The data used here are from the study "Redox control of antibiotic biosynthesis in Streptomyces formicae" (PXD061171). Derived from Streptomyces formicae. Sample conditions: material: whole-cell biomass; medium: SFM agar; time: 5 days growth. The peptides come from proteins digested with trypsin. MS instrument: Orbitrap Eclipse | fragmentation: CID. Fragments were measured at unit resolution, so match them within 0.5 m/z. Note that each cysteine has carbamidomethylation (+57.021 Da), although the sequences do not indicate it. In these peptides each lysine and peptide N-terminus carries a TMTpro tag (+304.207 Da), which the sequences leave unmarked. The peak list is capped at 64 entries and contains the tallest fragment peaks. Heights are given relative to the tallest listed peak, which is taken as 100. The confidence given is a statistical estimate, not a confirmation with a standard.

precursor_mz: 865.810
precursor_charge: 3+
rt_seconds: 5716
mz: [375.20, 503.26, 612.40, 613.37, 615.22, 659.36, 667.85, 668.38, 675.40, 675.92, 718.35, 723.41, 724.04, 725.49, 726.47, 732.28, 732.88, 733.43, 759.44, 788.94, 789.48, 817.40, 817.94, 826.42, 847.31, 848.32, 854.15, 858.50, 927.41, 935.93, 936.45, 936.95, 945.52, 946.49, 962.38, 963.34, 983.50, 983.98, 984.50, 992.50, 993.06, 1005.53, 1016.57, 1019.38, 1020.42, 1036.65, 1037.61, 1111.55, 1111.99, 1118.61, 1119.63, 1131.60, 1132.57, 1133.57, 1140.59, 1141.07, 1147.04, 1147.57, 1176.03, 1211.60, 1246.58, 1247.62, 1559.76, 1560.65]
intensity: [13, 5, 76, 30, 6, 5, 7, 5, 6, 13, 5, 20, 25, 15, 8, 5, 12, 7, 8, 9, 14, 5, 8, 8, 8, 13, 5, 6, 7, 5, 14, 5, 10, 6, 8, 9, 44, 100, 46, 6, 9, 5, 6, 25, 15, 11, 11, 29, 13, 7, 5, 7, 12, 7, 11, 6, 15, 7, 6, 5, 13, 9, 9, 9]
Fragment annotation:
612.40: y6
725.49: y7
1036.65: y10
675.40: y13^2
732.88: y14^2
733.43: b4
945.52: b6
1016.57: b7
1131.60: b8
1246.58: b9
1559.76: b12
936.45: b15^2
992.50: b16^2
1140.59: b19^2
724.04: y14-H2O^2
983.98: b16-H2O^2
826.42: y8 or y16^2
613.37: y6 13C
726.47: y7 13C
946.49: b6 13C
1247.62: b9 13C
1560.65: b12 13C
Call: AVEELVADDPTDPLTIPVVAAR (confidence 90%)
PTMs: only the fixed ones
Formula: C109[13C]7H192N26[15N]2O38
Intensity explained: 46%
Measured neutral mass: 2594.408 Da